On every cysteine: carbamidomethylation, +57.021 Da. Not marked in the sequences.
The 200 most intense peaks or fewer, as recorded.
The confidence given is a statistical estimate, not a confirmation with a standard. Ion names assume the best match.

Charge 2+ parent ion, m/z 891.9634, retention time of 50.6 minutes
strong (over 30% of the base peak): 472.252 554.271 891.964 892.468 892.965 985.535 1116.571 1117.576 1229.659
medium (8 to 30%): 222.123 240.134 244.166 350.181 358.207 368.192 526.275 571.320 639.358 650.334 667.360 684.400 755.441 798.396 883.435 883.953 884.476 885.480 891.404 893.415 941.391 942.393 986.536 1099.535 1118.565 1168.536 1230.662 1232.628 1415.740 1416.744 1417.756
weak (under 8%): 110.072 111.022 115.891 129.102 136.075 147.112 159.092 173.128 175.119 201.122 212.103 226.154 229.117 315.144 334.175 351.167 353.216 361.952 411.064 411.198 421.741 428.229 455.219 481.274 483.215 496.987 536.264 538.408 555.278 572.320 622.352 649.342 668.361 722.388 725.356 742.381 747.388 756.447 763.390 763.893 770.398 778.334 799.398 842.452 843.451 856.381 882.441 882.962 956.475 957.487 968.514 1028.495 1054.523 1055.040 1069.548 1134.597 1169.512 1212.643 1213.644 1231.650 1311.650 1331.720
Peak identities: 129.102 = y1-H2O+, 147.112 = y1+, 159.092 = W immonium, 212.103 = internal NP, 222.123 = b2-H2O+, 226.154 = y2-H2O+, 240.134 = b2+, 244.166 = y2+, 315.144 = internal QW, 350.181 = b3-H2O+, 351.167 = b3-NH3+, 358.207 = y3+, 368.192 = b3+, 428.229 = internal QWL, 455.219 = y4-NH3+, 472.252 = y4+, 526.275 = a4+, 536.264 = b4-H2O+, 554.271 = b4+, 555.278 = b4+ isotope, 571.320 = y5+, 572.320 = y5+ isotope, 639.358 = a5+, 649.342 = b5-H2O+, 650.334 = b5-NH3+, 667.360 = b5+, 668.361 = b5+ isotope, 684.400 = y6+, 755.441 = y7+, 756.447 = y7+ isotope, 763.390 = y13-H2O++, 763.893 = y13-H2O++ isotope, 770.398 = b13++, 798.396 = b6+, 799.398 = b6+ isotope, 882.962 = precursor-H2O++, 884.476 = y8+, 885.480 = y8+ isotope, 891.964 = precursor++, 892.468 = precursor++ isotope, 892.965 = precursor++ 2nd isotope, 968.514 = y9-NH3+, 985.535 = y9+, 986.536 = y9+ isotope, 1028.495 = b8+, 1099.535 = b9+, 1116.571 = y10+, 1117.576 = y10+ isotope, 1212.643 = y11-NH3+, 1213.644 = y11-NH3+ isotope, 1229.659 = y11+, 1230.662 = y11+ isotope, 1415.740 = y12+, 1416.744 = y12+ isotope, 1417.756 = y12+ 2nd isotope
Possible identities:
1. (pyro)-QKQWLMTEALVNNPK - 99%
Modifications: cyclisation to pyroglutamate on the N-terminus
Elemental formula: C80H127N21O23S
Calculated mass: 1781.9134 Da
Precursor mass error: -0.7 ppm
Matched intensity: 80%
Bond coverage: 13 of 14
Neutral mass: 1781.912 Da
Order taken from the database: Q1-K2

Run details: The specimen is from Homo sapiens. Peptides were produced with trypsin as the protease. Fragmentation was done with HCD.